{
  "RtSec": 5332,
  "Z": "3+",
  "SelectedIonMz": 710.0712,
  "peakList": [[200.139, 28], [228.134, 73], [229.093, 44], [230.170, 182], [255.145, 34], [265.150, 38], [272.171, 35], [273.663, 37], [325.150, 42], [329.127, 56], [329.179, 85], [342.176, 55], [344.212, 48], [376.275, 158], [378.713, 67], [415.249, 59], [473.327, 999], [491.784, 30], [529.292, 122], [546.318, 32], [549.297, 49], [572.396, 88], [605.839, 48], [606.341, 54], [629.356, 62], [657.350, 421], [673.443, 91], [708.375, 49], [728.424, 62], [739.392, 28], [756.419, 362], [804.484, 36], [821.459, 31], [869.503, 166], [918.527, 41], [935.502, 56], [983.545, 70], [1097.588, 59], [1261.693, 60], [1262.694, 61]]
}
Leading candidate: [TMT6plex]-NANQVLNNLNMTVPK[TMT6plex] (confidence 99%)
Modified residues: a TMT 6/10/11-plex tag on the N-terminus and a TMT 6/10/11-plex tag on K15
Molecular formula: C86[13C]8H160N24[15N]2O27S
Mass error: +2.0 ppm
Explained intensity: 79%
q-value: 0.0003
From protein: Snustorr, isoform A (snu, Q9VAU1)
Species: Drosophila melanogaster
Measured neutral mass: 2127.192 Da
Stretches of unproven order: none
Identified fragments: int. QV-CO 200.14; int. QV 228.13; int. NN 229.09; whole tag 230.17; int. NQV 342.18; b1 344.21; y1 376.28; b2 415.25; y2 473.33; b3 529.29; y3 572.40; a4 629.36; b4 657.35; y4 673.44; a5 728.42; b5-NH3 739.39; b5 756.42; y5 804.48; b6 869.50; y6 918.53; b7 983.55; b8 1097.59

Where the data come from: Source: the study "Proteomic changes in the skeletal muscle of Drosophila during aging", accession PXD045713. Species sampled: Drosophila melanogaster. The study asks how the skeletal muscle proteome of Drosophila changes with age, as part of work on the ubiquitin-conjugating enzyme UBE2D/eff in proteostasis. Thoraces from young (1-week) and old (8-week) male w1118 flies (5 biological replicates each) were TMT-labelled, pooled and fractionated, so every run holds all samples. The peptides result from digestion with trypsin. The spectra come from Orbitrap Fusion, and fragmentation was by HCD.